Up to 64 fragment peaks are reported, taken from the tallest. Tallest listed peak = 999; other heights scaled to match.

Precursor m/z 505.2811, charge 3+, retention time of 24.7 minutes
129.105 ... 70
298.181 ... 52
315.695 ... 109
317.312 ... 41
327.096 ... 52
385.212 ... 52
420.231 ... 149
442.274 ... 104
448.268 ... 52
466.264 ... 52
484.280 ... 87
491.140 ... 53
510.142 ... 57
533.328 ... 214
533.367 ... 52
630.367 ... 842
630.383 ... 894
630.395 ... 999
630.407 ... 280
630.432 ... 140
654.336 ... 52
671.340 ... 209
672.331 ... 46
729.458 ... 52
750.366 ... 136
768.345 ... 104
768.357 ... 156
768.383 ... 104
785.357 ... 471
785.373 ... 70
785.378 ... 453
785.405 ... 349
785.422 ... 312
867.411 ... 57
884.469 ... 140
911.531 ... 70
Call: KLAEDNNVPLSSVK (90%)
Mods: none | Chemical formula: C65H112N18O23 | Calculated mass: 1512.8148 Da | Bonds covered: 5 of 13 | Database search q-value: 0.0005 | Observed mass: 1512.821 Da
Peak labels:
129.11: y(1)-H2O+
298.18: internal PLS
315.70: y(6)++
385.21: internal PLSS
442.27: b(4)+
484.28: internal PLSSV
533.33: y(5)+
630.38: y(6)+
671.34: b(6)+
729.46: y(7)+
768.36: b(7)-NH3+
785.38: b(7)+
867.41: b(8)-NH3+
884.47: b(8)+

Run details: Species listed for the study: Arabidopsis thaliana and Zea mays. Proteins were proteolysed with trypsin. Spectra from TripleTOF 5600.